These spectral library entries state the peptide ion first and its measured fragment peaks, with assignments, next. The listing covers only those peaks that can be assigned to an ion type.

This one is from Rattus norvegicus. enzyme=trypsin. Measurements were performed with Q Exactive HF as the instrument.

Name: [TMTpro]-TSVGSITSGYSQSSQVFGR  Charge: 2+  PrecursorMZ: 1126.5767
175.119 3 y1
232.140 1 y2
305.214 2 cleaved tag
378.267 1 a1
379.209 2 y3
406.262 6 b1
475.283 1 b2-H2O
478.277 1 y4
493.294 5 b2
564.367 3 a3
574.351 1 b3-H2O
592.362 5 b3
649.383 3 b4
693.368 2 y6
718.407 1 b5-H2O
736.416 5 b5
821.509 1 a6
831.490 1 b6-H2O
849.500 5 b6
908.458 1 y8
950.548 4 b7
995.492 3 y9
1037.577 2 b8
1076.591 1 b9-H2O
1094.601 2 b9
1158.554 1 y10
1215.575 5 y11
1257.668 3 b10
1302.608 6 y12
1403.656 10 y13
1516.740 3 y14
1559.791 3 b13
1603.771 3 y15
1660.793 11 y16
1759.862 3 y17
1846.894 6 y18
2252.146 100 precursor
P(correct): 99%

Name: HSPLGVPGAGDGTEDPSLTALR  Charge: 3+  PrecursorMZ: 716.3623
110.071 13 Imm-H
155.081 8 PG internal
167.081 2 SP-H2O internal
175.119 7 y1
183.149 2 PL-CO internal
185.092 3 SP internal
197.103 3 a2
211.144 2 PL internal
225.098 17 b2
226.119 5 PGA internal
268.166 6 PLG internal
283.140 4 PGAG internal
288.203 2 y2
355.197 2 SPLG internal
359.240 3 y3
367.234 4 PLGV internal
398.167 13 PGAGD internal
455.188 3 PGAGDG internal
460.288 8 y4
474.246 4 b5-H2O
492.256 6 b5
563.330 9 a6
573.314 23 b6-H2O
573.371 5 y5
591.325 25 b6
660.404 11 y6
740.431 2 y7-NH3
745.399 4 b8
757.457 100 y7
816.436 3 b9
872.484 18 y8
983.515 3 y9-H2O
988.484 2 b11
1001.526 13 y9
1045.505 2 b12
1102.576 4 y10
1141.584 3 y11-H2O
1159.595 9 y11
1274.615 2 y12
1313.632 2 y13-H2O
1331.644 4 y13
1459.703 2 y15
1538.745 6 y16-H2O
1556.755 7 y16
P(correct): 99%